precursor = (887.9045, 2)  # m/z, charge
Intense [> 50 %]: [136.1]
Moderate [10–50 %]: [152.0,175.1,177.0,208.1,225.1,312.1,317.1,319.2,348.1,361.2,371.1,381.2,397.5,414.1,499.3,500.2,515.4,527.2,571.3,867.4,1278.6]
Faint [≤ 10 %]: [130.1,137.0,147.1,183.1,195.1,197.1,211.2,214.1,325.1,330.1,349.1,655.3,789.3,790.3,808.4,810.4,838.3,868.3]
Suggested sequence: unidentified
Observed mass: 1773.794 Da

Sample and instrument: The sample was taken from Mus musculus. The measurements were made on Orbitrap Fusion Lumos. Expect fragment mass errors of up to 0.5 m/z.